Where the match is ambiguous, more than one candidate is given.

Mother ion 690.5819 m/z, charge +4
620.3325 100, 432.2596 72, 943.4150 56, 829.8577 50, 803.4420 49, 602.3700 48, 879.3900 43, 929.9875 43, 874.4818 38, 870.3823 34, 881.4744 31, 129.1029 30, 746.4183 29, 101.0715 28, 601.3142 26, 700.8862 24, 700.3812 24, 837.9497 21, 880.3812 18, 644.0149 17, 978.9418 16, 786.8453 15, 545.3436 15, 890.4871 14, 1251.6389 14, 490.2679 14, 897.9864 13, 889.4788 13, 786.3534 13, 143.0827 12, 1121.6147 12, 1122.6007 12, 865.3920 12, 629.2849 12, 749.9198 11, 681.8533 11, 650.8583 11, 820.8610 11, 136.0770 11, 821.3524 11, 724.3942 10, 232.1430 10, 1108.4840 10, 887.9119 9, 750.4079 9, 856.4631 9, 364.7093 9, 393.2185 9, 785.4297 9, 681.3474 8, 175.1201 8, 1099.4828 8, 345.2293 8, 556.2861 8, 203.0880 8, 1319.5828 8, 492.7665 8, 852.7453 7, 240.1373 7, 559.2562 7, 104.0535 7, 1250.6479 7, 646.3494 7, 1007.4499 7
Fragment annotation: 175.1201 is y1, 232.1430 is y2, 345.2293 is y3, 432.2596 is y4, 545.3436 is y5, 602.3700 is y6, 746.4183 is y8, 803.4420 is y9, 874.4818 is y10, 559.2562 is b9++, 1319.5828 is b11, 829.8577 is b14++, 879.3900 is b15++, 943.4150 is b16++, 629.2849 is b16+++, 978.9418 is b17++, 1007.4499 is b18++, 364.7093 is y8-H2O++, 785.4297 is y9-H2O, 393.2185 is y9-H2O++, 856.4631 is y10-H2O, 492.7665 is y11-H2O++, 1099.4828 is b9-H2O, 820.8610 is b14-H2O++, 821.3524 is b14-NH3++, 870.3823 is b15-H2O++, 203.0880 is int(MA), 101.0715 is immonium Q, 104.0535 is immonium M
Peptide candidates:
#1 M[+15.9949]DNDRDLLQMAHDSVQAGGSGLSIGR - 90%
#2 MDNDRDLLQM[+15.9949]AHDSVQAGGSGLSIGR - 10%
The fragments leave the site open.
Mods: oxidation on M1
Chemical formula: C110H183N37O42S2
Calculated monoisotopic mass: 2758.2763 Da
Error: +8.0 ppm
Bond coverage: 13 of 25
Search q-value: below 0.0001
From protein: 2-amino-3,7-dideoxy-D-threo-hept-6-ulosonate synthase (C3Y92_17720, A0A4P6HNZ3)

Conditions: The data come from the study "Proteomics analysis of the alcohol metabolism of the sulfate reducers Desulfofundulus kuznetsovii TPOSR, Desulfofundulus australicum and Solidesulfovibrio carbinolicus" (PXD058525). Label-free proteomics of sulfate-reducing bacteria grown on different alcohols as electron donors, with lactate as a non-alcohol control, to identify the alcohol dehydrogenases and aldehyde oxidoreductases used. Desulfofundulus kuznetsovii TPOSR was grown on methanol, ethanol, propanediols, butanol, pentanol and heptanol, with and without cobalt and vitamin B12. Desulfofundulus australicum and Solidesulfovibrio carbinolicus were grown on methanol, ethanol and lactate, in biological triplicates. Recorded for this sample: material: cells; genotype: wild type; treatment: electron donor: ethanol; dose: 20 mM; medium: sulfate basal medium with cobalt and vitamin B12; time: mid-exponential phase. The proteins had been digested by trypsin. Spectra from Orbitrap Exploris 480, fragmentation method HCD.